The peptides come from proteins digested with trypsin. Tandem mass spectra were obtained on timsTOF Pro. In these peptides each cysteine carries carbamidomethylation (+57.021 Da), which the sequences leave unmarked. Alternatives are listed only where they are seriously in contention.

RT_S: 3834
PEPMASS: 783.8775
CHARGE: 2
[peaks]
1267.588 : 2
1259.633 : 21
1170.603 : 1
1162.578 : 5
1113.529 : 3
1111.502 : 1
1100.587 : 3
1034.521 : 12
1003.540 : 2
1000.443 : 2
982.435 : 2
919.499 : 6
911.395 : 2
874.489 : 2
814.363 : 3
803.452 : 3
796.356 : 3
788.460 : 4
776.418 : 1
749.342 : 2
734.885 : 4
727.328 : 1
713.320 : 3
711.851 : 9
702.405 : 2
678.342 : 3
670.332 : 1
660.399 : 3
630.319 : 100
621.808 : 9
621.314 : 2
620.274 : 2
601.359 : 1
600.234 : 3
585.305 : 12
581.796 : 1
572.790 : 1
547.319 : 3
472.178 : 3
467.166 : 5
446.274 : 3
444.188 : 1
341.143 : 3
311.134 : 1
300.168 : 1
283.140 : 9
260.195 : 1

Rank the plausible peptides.
IWS(ph)PEATTAELIR
ID confidence: 0.99

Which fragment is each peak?
b2 at 300.168, b3 at 467.166, y11-H3PO4++ at 585.305, y5 at 601.359, y12-H3PO4++ at 678.342, y6 at 702.405, y12++ at 727.328, precursor-H3PO4++ at 734.885, y7 at 803.452, y8 at 874.489, y9 at 1003.540, y10 at 1100.587, y11 at 1267.588

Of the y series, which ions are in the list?
y5, y6, y7, y8, y9, y10, y11 and y12.

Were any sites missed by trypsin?
None.

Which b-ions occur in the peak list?
b2 and b3.